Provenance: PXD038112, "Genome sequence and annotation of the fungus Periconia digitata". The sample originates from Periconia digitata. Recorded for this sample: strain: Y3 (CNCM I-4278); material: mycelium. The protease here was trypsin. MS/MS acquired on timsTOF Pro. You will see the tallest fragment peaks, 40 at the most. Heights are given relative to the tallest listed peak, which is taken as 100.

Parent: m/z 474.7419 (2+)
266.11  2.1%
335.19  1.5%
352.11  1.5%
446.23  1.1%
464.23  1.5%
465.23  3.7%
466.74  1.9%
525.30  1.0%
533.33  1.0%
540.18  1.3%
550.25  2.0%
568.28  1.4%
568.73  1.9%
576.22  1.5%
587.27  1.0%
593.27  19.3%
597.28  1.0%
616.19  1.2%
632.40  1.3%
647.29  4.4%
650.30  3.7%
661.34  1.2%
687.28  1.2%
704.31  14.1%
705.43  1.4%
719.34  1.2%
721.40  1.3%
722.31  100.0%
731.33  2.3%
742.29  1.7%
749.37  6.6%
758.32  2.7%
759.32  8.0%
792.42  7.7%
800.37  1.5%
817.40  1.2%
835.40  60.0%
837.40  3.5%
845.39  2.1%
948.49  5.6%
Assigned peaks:
335.19 y3 +TSK
464.23 y4 +E
593.27 y5 +E
722.31 y6 +E
835.40 y7 +L
446.23 y4-H2O
704.31 y6-H2O
817.40 y7-H2O
Top hit: LLEEETSK, 99%
PTMs: none
Elemental formula: C40H69N9O17
Explained intensity: 71%
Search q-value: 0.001
Source protein: Peptidase M24 domain-containing protein (PDIGIT_LOCUS8047, A0A9W4XVT3)
Protein positions: 126-133
Precursor neutral mass: 947.469 Da
Order taken from the database: T6-K8